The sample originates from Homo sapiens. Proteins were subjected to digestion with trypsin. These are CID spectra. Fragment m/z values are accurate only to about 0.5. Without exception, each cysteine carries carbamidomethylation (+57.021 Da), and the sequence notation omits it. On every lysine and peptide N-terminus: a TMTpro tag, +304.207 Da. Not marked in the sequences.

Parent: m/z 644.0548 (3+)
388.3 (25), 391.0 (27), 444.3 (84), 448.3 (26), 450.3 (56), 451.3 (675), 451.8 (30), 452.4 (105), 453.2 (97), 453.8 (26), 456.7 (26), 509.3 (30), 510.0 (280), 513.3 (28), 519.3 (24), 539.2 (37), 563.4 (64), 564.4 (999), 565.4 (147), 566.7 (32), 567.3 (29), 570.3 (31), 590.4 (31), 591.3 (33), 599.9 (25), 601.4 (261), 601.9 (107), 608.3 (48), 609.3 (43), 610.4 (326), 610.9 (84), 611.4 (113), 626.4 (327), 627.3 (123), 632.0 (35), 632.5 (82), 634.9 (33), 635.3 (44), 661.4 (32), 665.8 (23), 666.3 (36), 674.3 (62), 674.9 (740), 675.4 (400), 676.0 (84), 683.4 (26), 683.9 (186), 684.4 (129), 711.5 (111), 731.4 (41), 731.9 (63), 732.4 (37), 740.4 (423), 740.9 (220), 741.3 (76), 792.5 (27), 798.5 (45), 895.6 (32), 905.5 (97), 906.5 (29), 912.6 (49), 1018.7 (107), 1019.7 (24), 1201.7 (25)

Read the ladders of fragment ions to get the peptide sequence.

The 3+ precursor ion, m/z 644.0548, has neutral mass 1929.143 Da.

y ladder, read from the C-terminal end, beginning with water plus a proton (19.018):
y1 451.3: +432.3 = K(+304.21)
y2 564.4: +113.1 = L/I
y3 711.5: +147.1 = F
y4 798.5: +87.0 = S
y5 912.6: +114.1 = N
The whole peptide (MH+) lies 1017.5 above the last y ion, matching an unread stretch

b ladder as read from the N-terminus, with a proton (1.007) as the base:
b2 519.3: +518.3 = possibly D + V, or L/I + T, after taking off the terminal +304.21
b3 590.4: +71.1 = A
b5 792.5: +202.1 = possibly A + M, or D + S, or T + T
b6 905.5: +113.0 = L/I
b7 1018.7: +113.2 = L/I

The steps fix (518.3 Da)A(202.1 Da)LLNSFLK, where a mass stands for residues that they leave open. L = Leu or Ile.

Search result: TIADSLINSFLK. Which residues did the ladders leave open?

518.3 Da is [TMTpro]-TI, whose residues add up to 518.339.
202.1 Da is DS, whose residues add up to 202.059.
Its calculated mass is 1929.143 Da, and the precursor gives 1929.143.

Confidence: 0.99
Interpreted peaks: b6-H2O^2 (444.3); y1 (451.3); b7^2 (510.0); y6^2 (513.3); b2 (519.3); y2 (564.4); y2 iso1 (565.4); b3 (590.4); b9-H2O^2 (601.4); b9^2 (610.4); b10-H2O^2 (674.9); b10^2 (683.9); y3 (711.5); b11^2 (740.4); b5 (792.5); y4 (798.5); b6 (905.5); b6 iso1 (906.5); y5 (912.6); b7 (1018.7); b7 iso1 (1019.7); b9-H2O (1201.7)